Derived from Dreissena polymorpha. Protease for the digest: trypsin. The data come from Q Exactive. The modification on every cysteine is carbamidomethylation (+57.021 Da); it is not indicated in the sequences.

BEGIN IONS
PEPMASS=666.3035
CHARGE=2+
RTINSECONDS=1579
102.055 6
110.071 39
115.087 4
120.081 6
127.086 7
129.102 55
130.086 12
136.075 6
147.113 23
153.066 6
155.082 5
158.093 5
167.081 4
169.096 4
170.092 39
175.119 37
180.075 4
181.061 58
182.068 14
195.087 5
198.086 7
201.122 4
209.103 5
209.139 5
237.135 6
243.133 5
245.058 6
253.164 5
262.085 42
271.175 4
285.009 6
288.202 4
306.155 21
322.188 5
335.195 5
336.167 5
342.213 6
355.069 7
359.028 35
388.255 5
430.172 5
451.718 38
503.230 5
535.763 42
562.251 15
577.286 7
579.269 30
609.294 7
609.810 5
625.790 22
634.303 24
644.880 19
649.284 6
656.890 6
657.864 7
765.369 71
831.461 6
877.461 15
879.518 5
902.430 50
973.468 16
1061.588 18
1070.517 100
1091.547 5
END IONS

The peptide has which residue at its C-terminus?
Residue: arginine (R).

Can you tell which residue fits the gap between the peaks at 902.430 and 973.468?
The gap amounts to 71.038; the matching residue is alanine (A) at residue mass 71.037.

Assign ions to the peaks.
H immonium = 110.07; F immonium = 120.08; y1-NH3 = 158.09; internal-PA = 169.10; y1 = 175.12; b2-CH4SO = 198.09; internal-AH = 209.10; internal-HV-CO = 209.14; internal-HV = 237.14; b2-NH3 = 245.06; b2 = 262.09; internal-PAH = 306.16; y2 = 322.19; b4 = 430.17; y7^2 = 451.72; y9^2 = 535.76; y4 = 579.27; prec-CH4SO^2 = 634.30; y6 = 765.37; y7 = 902.43; y8 = 973.47; y9 = 1070.52

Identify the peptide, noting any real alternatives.
  NM(ox)PAHVSPCFR: 99%

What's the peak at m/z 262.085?
The signal at m/z 262.085 is annotated b2: the first 2 residues (NM), charge 1+.